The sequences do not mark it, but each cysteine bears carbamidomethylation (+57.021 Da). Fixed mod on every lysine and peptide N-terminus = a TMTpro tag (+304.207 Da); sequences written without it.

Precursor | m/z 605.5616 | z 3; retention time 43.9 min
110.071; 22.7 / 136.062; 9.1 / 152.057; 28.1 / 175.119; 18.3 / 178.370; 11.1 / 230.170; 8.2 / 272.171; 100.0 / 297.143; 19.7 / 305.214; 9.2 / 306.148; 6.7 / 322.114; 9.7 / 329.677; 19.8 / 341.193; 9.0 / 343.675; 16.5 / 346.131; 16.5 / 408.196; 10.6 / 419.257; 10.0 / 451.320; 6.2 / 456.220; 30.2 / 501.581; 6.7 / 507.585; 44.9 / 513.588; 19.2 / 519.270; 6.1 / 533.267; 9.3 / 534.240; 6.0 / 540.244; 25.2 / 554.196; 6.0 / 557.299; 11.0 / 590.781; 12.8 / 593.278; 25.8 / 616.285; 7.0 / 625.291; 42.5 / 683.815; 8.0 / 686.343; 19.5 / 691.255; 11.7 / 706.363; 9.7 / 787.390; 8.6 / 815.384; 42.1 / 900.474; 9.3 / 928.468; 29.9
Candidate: GGS(ph)S(ph)EELHDS(ph)PR 0.90
Mods: phosphorylation on S3, phosphorylation on S4 and phosphorylation on S10
Formula: C58[13C]7H107N18[15N]2O34P3
Explained intensity: 40%
Cleavages seen: 5 of 11
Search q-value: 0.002
Source protein: Hepatoma-derived growth factor-related protein 2 (Hdgfl2, Q3UMU9)
Position in protein: 626-637
Protein's organism: Mus musculus
Annotation:
* 175.119 = y1
* 272.171 = y2
* 554.196 = y4
* 691.255 = y5
* 346.131 = y5^2
* 419.257 = b2
* 341.193 = y3-H3PO4
* 456.220 = y4-H3PO4
* 593.278 = y5-H3PO4
* 297.143 = y5-H3PO4^2
* 706.363 = y6-H3PO4
* 110.071 = immonium H
* 305.214 = intact tag

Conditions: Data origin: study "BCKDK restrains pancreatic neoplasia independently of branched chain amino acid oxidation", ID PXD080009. The sample originates from Mus musculus. Conditions of this sample: material: pancreas tissue; extract: phosphopeptide enrichment (Fe-NTA). Proteolytic enzyme: trypsin. The instrument was Orbitrap Fusion Lumos, and the fragmentation method was HCD.